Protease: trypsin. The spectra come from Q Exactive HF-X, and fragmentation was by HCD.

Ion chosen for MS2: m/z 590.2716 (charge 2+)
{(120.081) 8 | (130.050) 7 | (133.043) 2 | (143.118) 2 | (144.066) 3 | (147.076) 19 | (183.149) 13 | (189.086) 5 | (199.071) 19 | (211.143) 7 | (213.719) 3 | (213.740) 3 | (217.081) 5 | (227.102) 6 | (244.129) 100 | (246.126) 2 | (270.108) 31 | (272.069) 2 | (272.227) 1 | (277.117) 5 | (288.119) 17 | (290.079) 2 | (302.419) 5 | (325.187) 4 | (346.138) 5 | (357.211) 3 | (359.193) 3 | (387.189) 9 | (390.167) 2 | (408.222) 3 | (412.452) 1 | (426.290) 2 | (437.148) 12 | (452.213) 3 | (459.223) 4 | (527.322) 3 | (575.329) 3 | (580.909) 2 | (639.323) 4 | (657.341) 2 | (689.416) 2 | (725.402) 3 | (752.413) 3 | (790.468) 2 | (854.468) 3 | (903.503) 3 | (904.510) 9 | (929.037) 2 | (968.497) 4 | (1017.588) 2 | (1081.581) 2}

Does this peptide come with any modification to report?
Yes. The peptide carries the following: carbamidomethylation on C7.

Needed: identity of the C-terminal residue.
That is glutamine (Q).

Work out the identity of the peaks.
147.076 y1 +Q, 244.129 y2 +P, 357.211 y3 +L, 217.081 b2 +DT, 288.119 b3 +A, 387.189 b4 +V, 130.050 y1-NH3, 227.102 y2-NH3, 199.071 b2-H2O, 270.108 b3-H2O, 189.086 a2, 359.193 a4, 183.149 int(LP-CO), 211.143 int(LP), 272.069 int(EC[Carbamidomethyl]-H2O), 277.117 int(FE), 290.079 int(EC[Carbamidomethyl]), 437.148 int(FEC[Carbamidomethyl]), 120.081 Imm-F, 133.043 Imm-C(cam)

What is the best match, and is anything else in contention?
DTAVFEC[Carbamidomethyl]LPQ, 99%

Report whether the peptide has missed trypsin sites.
No, none.